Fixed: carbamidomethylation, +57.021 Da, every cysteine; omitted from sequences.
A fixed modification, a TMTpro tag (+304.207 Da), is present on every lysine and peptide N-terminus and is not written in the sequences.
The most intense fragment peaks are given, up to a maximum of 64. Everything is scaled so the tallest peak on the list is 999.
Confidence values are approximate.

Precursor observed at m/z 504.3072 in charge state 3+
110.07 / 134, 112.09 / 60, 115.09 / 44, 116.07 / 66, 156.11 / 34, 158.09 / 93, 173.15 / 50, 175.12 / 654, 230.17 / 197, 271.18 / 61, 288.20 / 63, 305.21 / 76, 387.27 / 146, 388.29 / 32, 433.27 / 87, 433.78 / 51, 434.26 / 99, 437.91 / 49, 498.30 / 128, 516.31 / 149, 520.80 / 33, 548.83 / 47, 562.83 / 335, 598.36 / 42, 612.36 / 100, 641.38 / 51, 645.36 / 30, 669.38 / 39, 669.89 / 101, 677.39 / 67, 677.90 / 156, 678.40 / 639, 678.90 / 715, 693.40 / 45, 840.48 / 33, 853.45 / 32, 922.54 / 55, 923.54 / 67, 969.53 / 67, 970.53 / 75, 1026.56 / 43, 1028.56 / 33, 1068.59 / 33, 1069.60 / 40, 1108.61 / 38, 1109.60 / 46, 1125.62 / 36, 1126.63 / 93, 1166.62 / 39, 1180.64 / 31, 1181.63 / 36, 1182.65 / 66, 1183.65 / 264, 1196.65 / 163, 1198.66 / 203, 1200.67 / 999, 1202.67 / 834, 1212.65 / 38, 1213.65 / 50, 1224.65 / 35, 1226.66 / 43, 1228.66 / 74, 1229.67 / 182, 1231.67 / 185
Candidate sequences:
1) EKEEVIR [0.99]
Calculated mass: 1509.9012 Da
Error: -0.9 ppm
Matched intensity: 24%
Bonds covered: 6 of 6
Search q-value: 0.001
Protein: Titin (TTN, Q8WZ42)
Location: 6573-6579
Residues the ladder does not order: none
Fragment matches: 175.12 = y1, 288.20 = y2, 387.27 = y3, 516.31 = y4, 645.36 = y5, 434.26 = b1, 433.78 = b2^2, 498.30 = b3^2, 562.83 = b4^2, 612.36 = b5^2, 158.09 = y1-NH3, 271.18 = y2-NH3, 112.09 = immonium R-NH3, 305.21 = tag ion

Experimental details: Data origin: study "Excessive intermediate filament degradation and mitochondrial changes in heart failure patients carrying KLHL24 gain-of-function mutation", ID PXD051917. Material from Homo sapiens was analysed. Digested with trypsin. Acquired on Orbitrap Exploris 480 with HCD.